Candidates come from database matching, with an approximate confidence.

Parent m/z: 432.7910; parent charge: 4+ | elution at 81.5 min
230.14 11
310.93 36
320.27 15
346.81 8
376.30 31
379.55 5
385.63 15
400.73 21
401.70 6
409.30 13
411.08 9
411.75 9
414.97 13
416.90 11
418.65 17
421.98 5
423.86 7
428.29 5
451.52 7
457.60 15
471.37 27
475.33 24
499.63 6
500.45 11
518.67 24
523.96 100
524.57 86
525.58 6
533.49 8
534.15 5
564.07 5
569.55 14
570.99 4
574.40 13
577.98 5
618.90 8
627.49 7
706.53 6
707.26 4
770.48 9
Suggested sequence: [TMT6plex]-RSQK[TMT6plex]PVVVK[TMT6plex] (strong, 95%)
Formula: C70[13C]12H145N18[15N]3O18; Cleavages seen: 4 of 8; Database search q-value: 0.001; Measured neutral mass: 1727.135 Da; Peptide ends: one end was not made by the enzyme; Residues the ladder does not order: R1-K4, P5-V6
Assignments:
376.30 → y1
385.63 → y5 2+ or b6 3+
475.33 → y2
574.40 → y3
577.98 → b6 2+
627.49 → b7 2+
770.48 → y5

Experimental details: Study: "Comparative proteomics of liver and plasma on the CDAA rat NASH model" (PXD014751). The material is from Rattus norvegicus. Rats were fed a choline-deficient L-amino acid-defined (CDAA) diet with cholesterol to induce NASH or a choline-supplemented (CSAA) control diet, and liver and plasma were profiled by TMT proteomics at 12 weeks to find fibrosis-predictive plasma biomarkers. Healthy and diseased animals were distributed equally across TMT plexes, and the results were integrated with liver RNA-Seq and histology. Sample details: strain: Han Wistar (RjHan:WI); time: 12 weeks on diet; diet: CDAA and CSAA animals mixed in one TMT plex. Cleaved with trypsin. The peptide ions were fragmented by CID; the mass spectrometer was Orbitrap Fusion Lumos. MS2 resolution: low (0.5 m/z tolerance).